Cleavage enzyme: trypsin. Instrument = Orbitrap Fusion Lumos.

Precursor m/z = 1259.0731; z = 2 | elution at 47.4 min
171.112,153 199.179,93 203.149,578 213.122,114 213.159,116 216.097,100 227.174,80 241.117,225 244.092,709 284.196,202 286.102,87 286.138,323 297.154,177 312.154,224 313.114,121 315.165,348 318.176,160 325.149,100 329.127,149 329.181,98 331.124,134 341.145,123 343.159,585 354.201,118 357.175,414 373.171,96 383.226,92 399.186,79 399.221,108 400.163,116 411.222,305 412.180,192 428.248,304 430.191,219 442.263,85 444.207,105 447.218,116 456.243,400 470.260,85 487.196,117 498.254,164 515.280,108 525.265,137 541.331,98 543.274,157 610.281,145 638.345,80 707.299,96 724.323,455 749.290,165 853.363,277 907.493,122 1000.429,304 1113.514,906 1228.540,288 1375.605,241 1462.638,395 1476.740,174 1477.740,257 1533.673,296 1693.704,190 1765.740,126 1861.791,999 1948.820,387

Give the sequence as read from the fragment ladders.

The neutral mass calculated from the precursor m/z 1259.0731 and charge 2+ is 2516.132 Da.

y ladder as read from the C-terminus, with water plus a proton (19.018) as the base:
y ion 203.149: +184.131 = maybe A + L/I; order not shown
y ion 318.176: +115.027 = D
y ion 447.218: +129.042 = E
y ion 610.281: +163.063 = Y
y ion 724.323: +114.042 = N
y ion 853.363: +129.040 = E
y ion 1000.429: +147.066 = F
y ion 1113.514: +113.085 = L/I
y ion 1228.540: +115.026 = D
y ion 1375.605: +147.065 = F
y ion 1462.638: +87.033 = S
y ion 1533.673: +71.035 = A
y ion 1693.704: +160.031 = C(+57.02)
y ion 1861.791: +168.087 = maybe A + P; order not shown
y ion 1948.820: +87.029 = S
Interval from the last y ion to the full peptide (MH+): 568.32 = an open gap

b ladder from the N-terminus, baseline proton = 1.007:
b ion 244.092: +243.085 = maybe D + Q, or E + N, or G + W; order not shown
b ion 343.159: +99.067 = V
b ion 456.243: +113.084 = L/I

The complement of y 1948.820 lies 113.08 from b 456.243: L/I

What the steps support is [243.085 Da]VLLS[168.087 Da]C[+57.0215]ASFDLFENYED[184.131 Da]; they leave the rest open. I and L are not distinguished.

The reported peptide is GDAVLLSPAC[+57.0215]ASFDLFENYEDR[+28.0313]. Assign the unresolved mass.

The gap of 243.085 is GDA, calculated 243.086.
The gap of 168.087 is PA, calculated 168.090.
The gap of 184.131 is R[+28.0313], calculated 184.132.
Its calculated mass is 2516.153 Da, and the precursor gives 2516.132.

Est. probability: 0.90
Assigned peaks: {"AV internal": 171.11, "LL-CO internal": 199.18, "y1": 203.15, "VL internal": 213.16, "a3": 216.10, "LL internal": 227.17, "b3": 244.09, "AVL internal": 284.20, "DAV internal": 286.14, "a4": 315.17, "y2": 318.18, "b4-H2O": 325.15, "PAC[+57.0215] internal": 329.13, "b4": 343.16, "DAVL internal": 399.22, "PAC[+57.0215]A internal": 400.16, "a5": 428.25, "y3-NH3": 430.19, "y3": 447.22, "b5": 456.24, "PAC[+57.0215]AS internal": 487.20, "y4": 610.28, "b7-H2O": 638.35, "y5-NH3": 707.30, "y5": 724.32, "y6": 853.36, "y7": 1000.43, "y8": 1113.51, "y9": 1228.54, "y10": 1375.61, "y11": 1462.64, "y12": 1533.67, "y13": 1693.70, "y15": 1861.79, "y16": 1948.82}